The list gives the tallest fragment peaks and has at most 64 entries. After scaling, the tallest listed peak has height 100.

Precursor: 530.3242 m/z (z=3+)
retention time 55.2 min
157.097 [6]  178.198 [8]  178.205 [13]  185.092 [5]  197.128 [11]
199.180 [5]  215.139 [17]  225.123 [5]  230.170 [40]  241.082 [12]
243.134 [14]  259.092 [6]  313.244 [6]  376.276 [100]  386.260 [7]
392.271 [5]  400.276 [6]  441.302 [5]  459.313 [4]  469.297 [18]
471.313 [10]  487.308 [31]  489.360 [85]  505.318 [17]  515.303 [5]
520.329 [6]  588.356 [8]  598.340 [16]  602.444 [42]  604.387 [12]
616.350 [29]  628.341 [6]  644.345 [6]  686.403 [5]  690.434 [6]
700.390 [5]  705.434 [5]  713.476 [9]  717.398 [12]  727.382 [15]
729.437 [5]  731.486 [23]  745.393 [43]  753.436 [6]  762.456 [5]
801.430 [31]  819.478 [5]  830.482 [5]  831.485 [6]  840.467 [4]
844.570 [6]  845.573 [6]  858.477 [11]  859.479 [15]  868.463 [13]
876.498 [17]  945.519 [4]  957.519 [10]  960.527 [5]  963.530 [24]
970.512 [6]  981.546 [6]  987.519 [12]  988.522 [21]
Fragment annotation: 215.139 -> internal-EL-CO | 225.123 -> internal-EL-H2O | 230.170 -> tag ion | 241.082 -> internal-EE-H2O | 243.134 -> internal-EL | 259.092 -> internal-EE | 376.276 -> y1 | 459.313 -> a2 | 469.297 -> b2-H2O | 487.308 -> b2 | 489.360 -> y2 | 588.356 -> a3 | 598.340 -> b3-H2O | 602.444 -> y3 | 616.350 -> b3 | 713.476 -> y4-H2O | 717.398 -> a4 | 727.382 -> b4-H2O | 729.437 -> internal-K[TMT6plex]EEL | 731.486 -> y4 | 745.393 -> b4 | 830.482 -> a5 | 840.467 -> b5-H2O | 844.570 -> y5 | 845.573 -> y5 13C | 858.477 -> b5 | 987.519 -> b6
Shortlist:
* EK[TMT6plex]EELELLK[TMT6plex] [almost certain]
Monoisotopic mass: 1587.9489 Da; Mass error: +1.2 ppm; Matched intensity: 64%; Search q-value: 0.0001; From protein: Mitochondrial proton/calcium exchanger protein (Letm1, Q9Z2I0); Protein positions: 564-572; Protein's organism: Mus musculus; Measured neutral mass: 1587.951 Da; Residues whose order the peaks leave open: E1-K2

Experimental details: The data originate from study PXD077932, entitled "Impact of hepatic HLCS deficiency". The sample comes from Mus musculus. Protease for the digest: trypsin. MS2 spectra: HCD, acquired on Orbitrap Fusion Lumos.